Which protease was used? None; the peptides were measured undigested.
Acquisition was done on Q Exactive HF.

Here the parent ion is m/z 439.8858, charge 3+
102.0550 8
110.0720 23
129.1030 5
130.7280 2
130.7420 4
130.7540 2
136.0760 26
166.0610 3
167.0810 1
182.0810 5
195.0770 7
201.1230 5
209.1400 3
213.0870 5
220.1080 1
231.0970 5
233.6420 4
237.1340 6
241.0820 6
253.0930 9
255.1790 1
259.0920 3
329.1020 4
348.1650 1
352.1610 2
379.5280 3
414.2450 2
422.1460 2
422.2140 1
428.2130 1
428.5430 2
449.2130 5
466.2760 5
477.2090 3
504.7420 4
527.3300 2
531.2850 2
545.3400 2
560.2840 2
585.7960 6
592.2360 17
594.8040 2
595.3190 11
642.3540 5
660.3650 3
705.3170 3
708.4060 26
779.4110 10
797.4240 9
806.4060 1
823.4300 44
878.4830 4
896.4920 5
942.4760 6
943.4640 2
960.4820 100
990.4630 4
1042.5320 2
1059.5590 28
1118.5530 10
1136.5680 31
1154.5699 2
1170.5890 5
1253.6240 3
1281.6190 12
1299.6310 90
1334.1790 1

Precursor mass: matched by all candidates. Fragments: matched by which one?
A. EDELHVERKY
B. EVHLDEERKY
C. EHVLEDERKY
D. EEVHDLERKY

D, EEVHDLERKY.

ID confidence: near certain, 99%
Annotation: 182.0810 [y1 +Y] | 466.2760 [y3 +RK] | 233.6420 [y3^2] | 595.3190 [y4 +E] | 708.4060 [y5 +L] | 823.4300 [y6 +D] | 960.4820 [y7 +H] | 1059.5590 [y8 +V] | 594.8040 [y9^2 +E] | 259.0920 [b2 +EE] | 504.7420 [b8^2] | 1136.5680 [b9 +K] | 806.4060 [y6-17] | 942.4760 [y7-18] | 943.4640 [y7-17] | 1042.5320 [y8-17] | 1170.5890 [y9-18] | 585.7960 [y9-18^2] | 241.0820 [b2-18] | 477.2090 [b4-18] | 592.2360 [b5-18] | 705.3170 [b6-18] | 990.4630 [b8-18] | 1118.5530 [b9-18] | 102.0550 [a1] | 231.0970 [a2] | 209.1400 [VH-28 internal] | 237.1340 [VH internal] | 253.0930 [HD internal] | 352.1610 [VHD internal] | 414.2450 [ERK internal] | 527.3300 [LERK internal] | 110.0720 [immonium H] | 136.0760 [immonium Y]